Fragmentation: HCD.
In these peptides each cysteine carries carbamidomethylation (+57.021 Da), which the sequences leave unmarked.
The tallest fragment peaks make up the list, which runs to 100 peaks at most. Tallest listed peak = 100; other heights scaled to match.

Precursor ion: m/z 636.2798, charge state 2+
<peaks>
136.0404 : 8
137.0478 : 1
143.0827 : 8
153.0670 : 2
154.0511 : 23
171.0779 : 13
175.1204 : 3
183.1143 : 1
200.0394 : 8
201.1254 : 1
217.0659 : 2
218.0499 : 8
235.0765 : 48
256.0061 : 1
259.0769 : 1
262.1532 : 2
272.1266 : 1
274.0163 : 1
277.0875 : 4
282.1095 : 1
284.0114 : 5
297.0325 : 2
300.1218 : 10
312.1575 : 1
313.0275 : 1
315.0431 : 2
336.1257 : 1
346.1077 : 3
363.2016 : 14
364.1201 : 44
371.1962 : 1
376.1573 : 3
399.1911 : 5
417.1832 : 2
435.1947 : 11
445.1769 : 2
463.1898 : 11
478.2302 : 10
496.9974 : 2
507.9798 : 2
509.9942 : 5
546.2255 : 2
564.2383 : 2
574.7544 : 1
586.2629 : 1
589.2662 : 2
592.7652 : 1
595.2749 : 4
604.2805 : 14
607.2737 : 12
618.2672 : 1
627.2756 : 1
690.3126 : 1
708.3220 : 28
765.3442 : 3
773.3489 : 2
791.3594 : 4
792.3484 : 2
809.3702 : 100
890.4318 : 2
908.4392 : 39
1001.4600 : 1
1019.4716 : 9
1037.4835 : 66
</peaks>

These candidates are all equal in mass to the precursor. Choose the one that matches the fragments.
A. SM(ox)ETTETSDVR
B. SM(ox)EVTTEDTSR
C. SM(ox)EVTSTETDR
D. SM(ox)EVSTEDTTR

B fits best. b and y ions matched to peaks: 6 for A, 14 for B, 10 for C and 8 for D.

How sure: confident
Assignments: 171.0779: b2-64; 175.1204: y1; 183.1143: internal-VT-18; 201.1254: internal-VT; 217.0659: b2-18; 235.0765: b2; 259.0769: internal-M(ox)E-18; 262.1532: y2; 277.0875: internal-M(ox)E; 300.1218: b3-64; 336.1257: a3; 346.1077: b3-18; 363.2016: y3; 364.1201: b3; 376.1573: internal-M(ox)EV; 399.1911: b4-64; 435.1947: a4; 445.1769: b4-18; 463.1898: b4; 478.2302: y4; 546.2255: b5-18; 564.2383: b5; 589.2662: y5-18; 592.7652: y10^2; 604.2805: precursor-64^2; 607.2737: y5; 627.2756: precursor-18^2; 690.3126: y6-18; 708.3220: y6; 791.3594: y7-18; 792.3484: y7-17; 809.3702: y7; 890.4318: y8-18; 908.4392: y8; 1019.4716: y9-18; 1037.4835: y9